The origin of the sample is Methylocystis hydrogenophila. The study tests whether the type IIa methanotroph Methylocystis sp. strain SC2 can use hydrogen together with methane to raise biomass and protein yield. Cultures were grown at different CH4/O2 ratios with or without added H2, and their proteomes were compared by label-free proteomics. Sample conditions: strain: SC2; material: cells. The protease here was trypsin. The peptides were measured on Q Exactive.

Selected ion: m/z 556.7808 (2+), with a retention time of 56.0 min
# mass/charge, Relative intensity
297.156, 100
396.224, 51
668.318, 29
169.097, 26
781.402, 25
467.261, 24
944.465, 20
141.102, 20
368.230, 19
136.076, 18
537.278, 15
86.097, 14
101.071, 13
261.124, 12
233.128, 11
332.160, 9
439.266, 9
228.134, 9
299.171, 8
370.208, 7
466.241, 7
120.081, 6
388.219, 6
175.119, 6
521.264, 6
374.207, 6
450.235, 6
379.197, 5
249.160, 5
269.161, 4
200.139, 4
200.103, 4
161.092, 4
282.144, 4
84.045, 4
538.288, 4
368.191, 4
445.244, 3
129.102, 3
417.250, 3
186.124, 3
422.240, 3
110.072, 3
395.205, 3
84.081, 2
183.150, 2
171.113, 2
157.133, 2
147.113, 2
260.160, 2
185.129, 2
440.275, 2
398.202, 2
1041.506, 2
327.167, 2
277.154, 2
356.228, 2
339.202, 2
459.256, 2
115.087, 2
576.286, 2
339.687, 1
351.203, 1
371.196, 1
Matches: {"APYIMAAGYR": 0.50, "APYLMAAGYR": 0.50}
The sequence fits with Ile and with Leu.
Measured neutral mass: 1111.547 Da
Peak identities for the leading candidate: {"y1 +R": 175.119, "y3 +GY": 395.205, "y4 +A": 466.241, "y5 +A": 537.278, "y6 +M": 668.318, "y7 +I": 781.402, "y8 +Y": 944.465, "y9++ +P": 521.264, "b2 +AP": 169.097, "b3 +Y": 332.160, "b4 +I": 445.244, "b5 +M": 576.286, "a2": 141.102, "a4": 417.250, "int AAG": 200.103, "int PYI": 374.207, "imm(L/I)": 86.097, "imm(Y)": 136.076}